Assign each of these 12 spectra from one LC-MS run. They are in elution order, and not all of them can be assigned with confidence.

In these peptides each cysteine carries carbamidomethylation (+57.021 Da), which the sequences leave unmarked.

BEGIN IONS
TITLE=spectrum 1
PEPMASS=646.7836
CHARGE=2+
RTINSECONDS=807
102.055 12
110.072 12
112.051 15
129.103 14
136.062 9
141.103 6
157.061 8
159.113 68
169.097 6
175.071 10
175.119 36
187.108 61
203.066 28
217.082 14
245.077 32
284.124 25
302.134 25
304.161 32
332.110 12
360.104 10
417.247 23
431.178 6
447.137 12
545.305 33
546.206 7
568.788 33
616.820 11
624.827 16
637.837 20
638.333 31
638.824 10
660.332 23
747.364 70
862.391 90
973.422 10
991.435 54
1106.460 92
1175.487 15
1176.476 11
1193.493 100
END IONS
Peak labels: 102.06 = imm E | 159.11 = a2 | 169.10 = b2-18 | 175.07 = internal-SD-28 | 175.12 = y1 | 187.11 = b2 | 203.07 = internal-SD | 217.08 = internal-DE-28 | 245.08 = internal-DE | 284.12 = b3-18 | 302.13 = b3 | 304.16 = y2 | 332.11 = internal-SDE | 360.10 = internal-DED | 417.25 = y3 | 431.18 = b4 | 447.14 = internal-SDED | 545.31 = y4 | 546.21 = b5 | 660.33 = y5 | 747.36 = y6 | 862.39 = y7 | 973.42 = y8-18 | 991.44 = y8 | 1106.46 = y9 | 1175.49 = y10-18 | 1176.48 = y10-17 | 1193.49 = y10
Possible identities:
1. VSDEDSN(deam)QIER - 0.98
Modified residues: deamidation on N7

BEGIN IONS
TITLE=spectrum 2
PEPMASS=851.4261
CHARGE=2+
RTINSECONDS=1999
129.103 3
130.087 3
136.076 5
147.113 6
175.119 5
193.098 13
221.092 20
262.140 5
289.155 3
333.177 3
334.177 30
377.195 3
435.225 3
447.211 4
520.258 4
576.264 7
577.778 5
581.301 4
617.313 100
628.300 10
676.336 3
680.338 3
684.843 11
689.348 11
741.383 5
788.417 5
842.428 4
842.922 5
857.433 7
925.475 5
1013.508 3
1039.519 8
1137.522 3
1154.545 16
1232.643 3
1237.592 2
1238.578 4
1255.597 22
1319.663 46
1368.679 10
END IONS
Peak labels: 129.10 = y1-18 | 130.09 = y1-17 | 136.08 = imm Y | 147.11 = y1 | 193.10 = a2 | 221.09 = b2 | 262.14 = y2 | 333.18 = y3 | 334.18 = b3 | 520.26 = y9^2+ | 576.26 = y5 | 577.78 = y10^2+ | 676.34 = b12-18^2+ | 684.84 = y12^2+ | 689.35 = y6 | 741.38 = y13^2+ | 788.42 = y7 | 842.43 = p-18^2+ | 842.92 = p-17^2+ | 925.48 = y8 | 1013.51 = b9 | 1039.52 = y9 | 1137.52 = y10-17 | 1154.55 = y10 | 1368.68 = y12
Possible identities:
1. GYILTN(deam)NHVIENADK - 0.95
Modified residues: deamidation on N6; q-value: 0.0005

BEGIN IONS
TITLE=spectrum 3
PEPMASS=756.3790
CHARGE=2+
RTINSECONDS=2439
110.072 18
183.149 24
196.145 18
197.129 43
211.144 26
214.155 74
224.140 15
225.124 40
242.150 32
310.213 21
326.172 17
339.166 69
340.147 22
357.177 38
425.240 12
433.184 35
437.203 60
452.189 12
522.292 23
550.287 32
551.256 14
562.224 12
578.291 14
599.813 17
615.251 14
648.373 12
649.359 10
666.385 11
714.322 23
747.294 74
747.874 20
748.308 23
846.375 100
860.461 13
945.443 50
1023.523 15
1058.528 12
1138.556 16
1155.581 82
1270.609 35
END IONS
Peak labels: 110.07 = imm H | 183.15 = internal-PL-28 | 211.14 = internal-PL | 214.16 = a2 | 224.14 = b2-18 | 225.12 = b2-17 | 242.15 = b2 | 310.21 = internal-PLV | 326.17 = internal-LDP | 339.17 = b3-18 | 340.15 = b3-17 | 357.18 = b3 | 425.24 = internal-DPLV | 433.18 = y3 | 437.20 = b4-17 | 452.19 = internal-GQEH | 550.29 = b5-17 | 562.22 = y4 | 578.29 = y10^2+ | 599.81 = b11-18^2+ | 648.37 = b6-18 | 649.36 = b6-17 | 666.39 = b6 | 846.38 = y7 | 945.44 = y8 | 1058.53 = y9 | 1138.56 = y10-17 | 1155.58 = y10 | 1270.61 = y11
Possible identities:
1. QLDPLVVGQEHYN - 0.99
Modified residues: none; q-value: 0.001

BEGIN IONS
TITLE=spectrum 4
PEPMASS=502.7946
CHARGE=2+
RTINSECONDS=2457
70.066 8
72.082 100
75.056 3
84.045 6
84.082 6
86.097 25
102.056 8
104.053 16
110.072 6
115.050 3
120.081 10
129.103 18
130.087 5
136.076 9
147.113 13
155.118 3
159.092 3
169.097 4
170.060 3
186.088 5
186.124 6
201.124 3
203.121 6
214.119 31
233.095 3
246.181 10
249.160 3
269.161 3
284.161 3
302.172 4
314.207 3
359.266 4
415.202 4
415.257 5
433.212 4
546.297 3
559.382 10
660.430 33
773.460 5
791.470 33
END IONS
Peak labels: 72.08 = imm V | 84.08 = imm K-17 | 86.10 = imm L/I | 104.05 = imm M | 115.05 = b2 | 129.10 = y1-18 | 130.09 = y1-17 | 147.11 = y1 | 186.12 = a3 | 201.12 = internal-SL | 214.12 = b3 | 233.10 = internal-MT | 246.18 = y2 | 284.16 = internal-TSL-18 | 302.17 = internal-TSL | 314.21 = internal-SLI | 359.27 = y3 | 415.26 = internal-TSLI | 433.21 = internal-MTSL | 559.38 = y5 | 660.43 = y6 | 773.46 = y7-18 | 791.47 = y7
Possible identities:
1. GGVMTSLIVK - 0.99
Modified residues: none; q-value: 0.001

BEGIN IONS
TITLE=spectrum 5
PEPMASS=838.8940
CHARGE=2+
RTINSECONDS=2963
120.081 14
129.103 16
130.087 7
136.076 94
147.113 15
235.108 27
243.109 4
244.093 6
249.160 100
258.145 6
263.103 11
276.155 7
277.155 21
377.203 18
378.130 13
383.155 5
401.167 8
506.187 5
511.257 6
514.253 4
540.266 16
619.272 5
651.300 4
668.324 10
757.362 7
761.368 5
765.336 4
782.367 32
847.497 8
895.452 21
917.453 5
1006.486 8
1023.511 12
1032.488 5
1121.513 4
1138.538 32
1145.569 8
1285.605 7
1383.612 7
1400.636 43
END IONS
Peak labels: 120.08 = imm F | 129.10 = y1-18 | 130.09 = y1-17 | 136.08 = imm Y | 147.11 = y1 | 235.11 = internal-N(deam)F-28 | 243.11 = internal-NQ | 244.09 = internal-DQ | 249.16 = a2 | 258.15 = y2-18 | 263.10 = internal-N(deam)F | 276.16 = y2 | 277.16 = b2 | 377.20 = y3 | 378.13 = internal-N(deam)FD | 506.19 = internal-N(deam)FDQ | 540.27 = y4 | 651.30 = y5-17 | 668.32 = y5 | 757.36 = y12^2+ | 782.37 = y6 | 1006.49 = y8-17 | 1023.51 = y8 | 1121.51 = y9-17 | 1138.54 = y9 | 1285.61 = y10 | 1383.61 = b11-18 | 1400.64 = y11
Possible identities:
1. YLN(deam)FDQLNQYTEK - 0.99
Modified residues: deamidation on N3; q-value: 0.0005

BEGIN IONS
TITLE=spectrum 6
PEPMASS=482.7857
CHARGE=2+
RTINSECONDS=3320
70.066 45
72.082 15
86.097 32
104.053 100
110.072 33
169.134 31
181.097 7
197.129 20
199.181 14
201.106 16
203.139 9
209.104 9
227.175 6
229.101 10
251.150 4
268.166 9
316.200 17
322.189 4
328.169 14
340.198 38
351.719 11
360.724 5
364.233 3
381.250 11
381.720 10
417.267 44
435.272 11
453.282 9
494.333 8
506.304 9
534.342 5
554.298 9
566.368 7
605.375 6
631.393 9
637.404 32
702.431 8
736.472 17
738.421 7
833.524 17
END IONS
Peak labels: 70.07 = imm P | 72.08 = imm V | 86.10 = imm L/I | 104.05 = imm M | 110.07 = imm H | 169.13 = internal-PV-28 | 197.13 = internal-PV | 199.18 = internal-LI-28 | 201.11 = a2 | 203.14 = y2 | 209.10 = internal-HA | 227.18 = internal-LI | 229.10 = b2 | 251.15 = internal-IH | 268.17 = internal-PVA | 322.19 = y3-18 | 328.17 = b3 | 340.20 = y3 | 364.23 = internal-LIH | 381.25 = internal-PVAL | 381.72 = b7^2+ | 417.27 = y8^2+ | 435.27 = y4-18 | 453.28 = y4 | 494.33 = internal-PVALI | 566.37 = y5 | 631.39 = internal-PVALIH | 637.40 = y6 | 736.47 = y7 | 833.52 = y8
Possible identities:
1. MPVALIHAL - 0.99
Modified residues: none; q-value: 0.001

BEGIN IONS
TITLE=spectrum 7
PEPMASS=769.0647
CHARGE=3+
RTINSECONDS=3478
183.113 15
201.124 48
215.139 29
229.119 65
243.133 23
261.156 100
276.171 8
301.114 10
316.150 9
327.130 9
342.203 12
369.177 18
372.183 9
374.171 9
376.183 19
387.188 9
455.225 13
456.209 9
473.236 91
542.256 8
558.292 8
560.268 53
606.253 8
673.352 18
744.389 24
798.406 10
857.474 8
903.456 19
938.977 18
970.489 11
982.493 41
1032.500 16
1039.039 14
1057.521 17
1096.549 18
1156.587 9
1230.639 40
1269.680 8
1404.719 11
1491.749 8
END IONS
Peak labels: 201.12 = a2 | 229.12 = b2 | 261.16 = y2 | 276.17 = internal-FK | 301.11 = internal-GDQ | 316.15 = internal-DIS | 327.13 = internal-PN(deam)N | 342.20 = b3 | 374.17 = internal-PEF | 376.18 = y3 | 387.19 = internal-DISA | 455.23 = y4-18 | 456.21 = y4-17 | 473.24 = y4 | 542.26 = y5-18 | 558.29 = y10-18^2+ | 560.27 = y5 | 673.35 = y6 | 744.39 = y7 | 857.47 = y8 | 903.46 = y16^2+ | 938.98 = y17^2+ | 982.49 = y18^2+ | 1039.04 = y19^2+ | 1096.55 = y20^2+ | 1230.64 = y11
Possible identities:
1. IDISAGDQFKPEFLAISPN(deam)NK - 0.85
2. IDISAGDQFKPEFLAISPNN(deam)K - 0.10
Localization is not certain.
Modified residues: deamidation on N19; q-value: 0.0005

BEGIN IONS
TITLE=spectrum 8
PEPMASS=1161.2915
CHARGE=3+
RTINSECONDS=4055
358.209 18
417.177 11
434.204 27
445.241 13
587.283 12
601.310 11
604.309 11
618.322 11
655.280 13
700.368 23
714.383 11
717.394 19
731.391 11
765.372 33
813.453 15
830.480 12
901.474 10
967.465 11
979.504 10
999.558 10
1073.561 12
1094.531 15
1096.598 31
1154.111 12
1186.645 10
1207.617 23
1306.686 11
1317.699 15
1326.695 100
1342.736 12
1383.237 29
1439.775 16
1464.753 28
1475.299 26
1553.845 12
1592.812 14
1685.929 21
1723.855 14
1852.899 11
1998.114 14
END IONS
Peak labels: 358.21 = y3 | 417.18 = b4-17 | 434.20 = b4 | 445.24 = y4 | 587.28 = b6-17 | 604.31 = b6 | 655.28 = internal-PTFN(deam)GH | 700.37 = b7-17 | 717.39 = b7 | 813.45 = b8-17 | 830.48 = b8 | 901.47 = y9 | 999.56 = y20^2+ | 1073.56 = y11 | 1096.60 = y22^2+ | 1154.11 = y23^2+ | 1186.65 = y12 | 1317.70 = y26-18^2+ | 1326.70 = y26^2+ | 1342.74 = y14 | 1383.24 = y27^2+ | 1439.78 = y28^2+ | 1475.30 = y29^2+ | 1685.93 = y17 | 1998.11 = y20
Possible identities:
1. VNYGVALLPTFN(deam)GHPSKPFVGVLTAGINTASPNK - 0.90
Modified residues: deamidation on N12

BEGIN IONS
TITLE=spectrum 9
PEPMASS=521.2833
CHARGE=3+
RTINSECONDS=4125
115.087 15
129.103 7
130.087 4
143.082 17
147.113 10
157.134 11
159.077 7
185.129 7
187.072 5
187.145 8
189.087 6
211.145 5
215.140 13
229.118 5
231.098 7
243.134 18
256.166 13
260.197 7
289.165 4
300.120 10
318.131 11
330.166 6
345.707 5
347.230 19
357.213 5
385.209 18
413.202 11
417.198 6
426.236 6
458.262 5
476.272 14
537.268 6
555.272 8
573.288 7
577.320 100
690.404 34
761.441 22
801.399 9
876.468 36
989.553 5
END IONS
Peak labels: 115.09 = a2 | 129.10 = y1-18 | 130.09 = y1-17 | 143.08 = b2 | 147.11 = y1 | 157.13 = internal-AL-28 | 159.08 = internal-N(deam)A-28 | 185.13 = internal-AL | 187.07 = internal-N(deam)A | 187.15 = internal-TL-28 | 189.09 = internal-ST | 215.14 = internal-TL | 229.12 = internal-LN(deam) | 231.10 = internal-TE | 243.13 = internal-LE | 256.17 = b3 | 260.20 = y2 | 289.17 = y5^2+ | 300.12 = internal-EST-18 | 318.13 = internal-EST | 330.17 = internal-LES | 345.71 = y6^2+ | 347.23 = y3 | 357.21 = a4 | 385.21 = b4 | 417.20 = internal-STLN(deam) | 458.26 = y4-18 | 476.27 = y4 | 573.29 = b6 | 577.32 = y5 | 690.40 = y6 | 761.44 = y7 | 801.40 = b8 | 876.47 = y8 | 989.55 = y9
Possible identities:
1. AALESTLN(deam)AITESLK - 0.99
Modified residues: deamidation on N8; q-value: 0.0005

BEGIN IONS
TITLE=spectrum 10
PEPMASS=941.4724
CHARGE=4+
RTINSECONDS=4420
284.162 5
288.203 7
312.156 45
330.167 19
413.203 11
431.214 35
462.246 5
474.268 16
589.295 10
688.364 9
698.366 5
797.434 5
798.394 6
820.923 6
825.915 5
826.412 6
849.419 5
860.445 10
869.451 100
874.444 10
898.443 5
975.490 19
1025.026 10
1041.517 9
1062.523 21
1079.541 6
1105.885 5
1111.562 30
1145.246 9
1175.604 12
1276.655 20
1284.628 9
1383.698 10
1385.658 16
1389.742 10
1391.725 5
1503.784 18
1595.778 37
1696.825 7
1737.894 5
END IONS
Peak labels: 288.20 = y2 | 312.16 = b3-18 | 330.17 = b3 | 413.20 = b4-18 | 431.21 = b4 | 462.25 = internal-PHNL | 474.27 = y4 | 589.30 = y5 | 688.36 = y6 | 698.37 = b7 | 820.92 = y14^2+ | 860.45 = y15-18^2+ | 869.45 = y15^2+ | 874.44 = y7 | 898.44 = b16-18^2+ | 975.49 = y8 | 1025.03 = y18^2+ | 1041.52 = y27^3+ | 1062.52 = y9 | 1111.56 = y29^3+ | 1145.25 = y30^3+ | 1175.60 = y10 | 1276.66 = y11 | 1389.74 = y12 | 1503.78 = y13 | 1696.83 = b15-18 | 1737.89 = y15
Possible identities:
1. DTLTPIGPWFVDKEDVPDPHNLTLSTWVN(deam)GELR - 0.99
Modified residues: deamidation on N29; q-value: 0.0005

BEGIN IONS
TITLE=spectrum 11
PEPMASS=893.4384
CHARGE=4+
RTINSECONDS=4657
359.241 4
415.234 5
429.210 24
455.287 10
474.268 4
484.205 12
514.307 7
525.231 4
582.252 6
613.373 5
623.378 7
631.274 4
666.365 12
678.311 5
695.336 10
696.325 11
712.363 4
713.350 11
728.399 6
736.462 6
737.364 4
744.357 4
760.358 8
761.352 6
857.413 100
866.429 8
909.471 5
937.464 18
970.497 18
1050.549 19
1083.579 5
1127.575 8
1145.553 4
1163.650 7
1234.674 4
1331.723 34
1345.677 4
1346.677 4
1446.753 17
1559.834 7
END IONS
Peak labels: 359.24 = y3 | 415.23 = internal-PVFA | 429.21 = y8^2+ | 474.27 = y4 | 484.21 = internal-PDGVD | 514.31 = internal-PVFAV | 525.23 = b5-18 | 582.25 = b6-18 | 613.37 = internal-PVFAVV | 631.27 = internal-PDGVDF | 695.34 = b7-18 | 696.33 = b7-17 | 713.35 = b7 | 760.36 = y7 | 761.35 = y7 isotope | 857.41 = y8 | 909.47 = b9 | 970.50 = y9 | 1083.58 = y10 | 1127.58 = b11 | 1345.68 = y12 | 1346.68 = y12 isotope
Possible identities:
1. EANN(deam)LGIPVFAVVDTNSDPDGVDFIIPGNDDAIR - 0.45
2. EAN(deam)NLGIPVFAVVDTNSDPDGVDFIIPGNDDAIR - 0.45
Localization is not certain.

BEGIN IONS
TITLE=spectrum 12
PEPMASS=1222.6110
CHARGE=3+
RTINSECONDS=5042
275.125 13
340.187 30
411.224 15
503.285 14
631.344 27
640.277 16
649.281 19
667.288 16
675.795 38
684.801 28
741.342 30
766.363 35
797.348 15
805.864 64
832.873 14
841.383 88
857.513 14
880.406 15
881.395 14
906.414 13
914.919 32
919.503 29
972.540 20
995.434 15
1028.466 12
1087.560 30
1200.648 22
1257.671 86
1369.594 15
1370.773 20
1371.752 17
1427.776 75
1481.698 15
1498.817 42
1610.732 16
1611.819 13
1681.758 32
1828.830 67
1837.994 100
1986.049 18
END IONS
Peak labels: 275.13 = b2 | 340.19 = internal-PEL | 411.22 = internal-PELA | 503.29 = y4 | 631.34 = y5 | 640.28 = b11-18^2+ | 649.28 = b11^2+ | 667.29 = b5 | 675.80 = b12-18^2+ | 684.80 = b12^2+ | 741.34 = b13^2+ | 766.36 = b6 | 797.35 = b14-17^2+ | 805.86 = b14^2+ | 832.87 = b15-17^2+ | 841.38 = b15^2+ | 857.51 = y7 | 880.41 = b7 | 881.40 = b7 isotope | 906.41 = b16-17^2+ | 914.92 = b16^2+ | 919.50 = y17^2+ | 972.54 = y8 | 995.43 = b8 | 1087.56 = y9 | 1200.65 = y10 | 1257.67 = y11 | 1427.78 = y13 | 1498.82 = y14 | 1610.73 = b14 | 1681.76 = b15 | 1828.83 = b16 | 1837.99 = y17
Possible identities:
1. HHQTYVNN(deam)TNSALEAFPELAGLGIDDLIQQLDK - 0.50
2. HHQTYVN(deam)NTNSALEAFPELAGLGIDDLIQQLDK - 0.40
3. HHQTYVNNTN(deam)SALEAFPELAGLGIDDLIQQLDK - 0.05
Localization is not certain.

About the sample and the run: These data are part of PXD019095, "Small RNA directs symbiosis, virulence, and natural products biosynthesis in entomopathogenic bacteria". Derived from Photorhabdus laumondii. Digestion protease: trypsin. The measurements were made on Q Exactive.